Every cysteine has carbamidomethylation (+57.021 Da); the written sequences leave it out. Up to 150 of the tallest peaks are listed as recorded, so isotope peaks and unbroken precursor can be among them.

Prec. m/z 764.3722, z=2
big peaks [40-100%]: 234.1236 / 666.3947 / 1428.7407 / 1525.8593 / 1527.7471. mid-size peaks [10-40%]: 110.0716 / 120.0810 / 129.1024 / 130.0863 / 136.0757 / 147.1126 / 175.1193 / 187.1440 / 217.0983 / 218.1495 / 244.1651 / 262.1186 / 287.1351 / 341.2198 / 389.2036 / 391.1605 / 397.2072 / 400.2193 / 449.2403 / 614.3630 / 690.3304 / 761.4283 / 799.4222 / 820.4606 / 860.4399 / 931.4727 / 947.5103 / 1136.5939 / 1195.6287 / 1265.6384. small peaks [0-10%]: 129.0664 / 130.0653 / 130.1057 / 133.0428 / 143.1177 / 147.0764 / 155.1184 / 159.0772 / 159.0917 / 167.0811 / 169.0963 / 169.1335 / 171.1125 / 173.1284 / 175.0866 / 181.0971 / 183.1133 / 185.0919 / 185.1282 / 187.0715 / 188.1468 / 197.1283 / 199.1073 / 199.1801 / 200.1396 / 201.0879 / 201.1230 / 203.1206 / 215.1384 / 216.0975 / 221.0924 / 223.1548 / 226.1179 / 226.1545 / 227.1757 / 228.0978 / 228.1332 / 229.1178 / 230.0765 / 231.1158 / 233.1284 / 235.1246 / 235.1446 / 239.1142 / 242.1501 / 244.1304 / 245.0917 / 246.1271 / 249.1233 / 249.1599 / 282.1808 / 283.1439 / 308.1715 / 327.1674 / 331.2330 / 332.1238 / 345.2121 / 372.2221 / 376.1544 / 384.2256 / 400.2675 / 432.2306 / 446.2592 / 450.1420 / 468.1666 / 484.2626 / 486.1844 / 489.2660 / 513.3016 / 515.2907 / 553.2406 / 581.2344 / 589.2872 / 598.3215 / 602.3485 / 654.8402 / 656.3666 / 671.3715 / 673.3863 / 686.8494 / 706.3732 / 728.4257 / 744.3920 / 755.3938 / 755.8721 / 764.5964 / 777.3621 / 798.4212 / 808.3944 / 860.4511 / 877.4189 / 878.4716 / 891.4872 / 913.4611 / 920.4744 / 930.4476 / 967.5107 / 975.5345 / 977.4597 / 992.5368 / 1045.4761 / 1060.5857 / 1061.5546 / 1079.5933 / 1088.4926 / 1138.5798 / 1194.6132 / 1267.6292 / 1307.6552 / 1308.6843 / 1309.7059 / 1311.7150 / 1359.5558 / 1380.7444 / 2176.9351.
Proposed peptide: YGSCLWFVDRPK
Match probability: 98%
Also possible: none in contention
Elemental formula: C71H102N18O18S
Theoretical neutral mass: 1526.7340 Da
Mass error: -2.7 ppm
Share of listed intensity explained: 26%
Bonds covered: 9 of 11
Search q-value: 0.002
From protein: Hemicentin-1-like von Willebrand factor A domain-containing protein (NEMVEDRAFT_v1g207416, A7S664)
Location: 797-808
Organism: Nematostella vectensis
Observed mass: 1526.730 Da
Specificity: one end was not made by the enzyme
Ion assignments: 147.1126 [y1+]; 244.1651 [y2+]; 400.2675 [y3+]; 515.2907 [y4+]; 614.3630 [y5+]; 761.4283 [y6+]; 947.5103 [y7+]; 1060.5857 [y8+]; 1307.6552 [y10+]; 221.0924 [b2+]; 581.2344 [b5+]; 129.1024 [y1-H2O+]; 130.0863 [y1-NH3+]; 226.1545 [y2-H2O+]; 744.3920 [y6-NH3+]; 450.1420 [b4-H2O+]; 553.2406 [a5+]; 755.8721 [prec-NH3++]; 1527.7471 [prec+]; 120.0810 [Imm-F]; 133.0428 [Imm-C(cam)]; 136.0757 [Imm-Y]; 159.0917 [Imm-W]; 130.1057 [y1-H2O+ M+1]

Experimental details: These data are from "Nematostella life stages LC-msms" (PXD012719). Species of origin: Nematostella vectensis. The enzyme used for digestion was trypsin. Spectrometer: Q Exactive. Charge deconvolution was applied to those fragments whose charge was readable.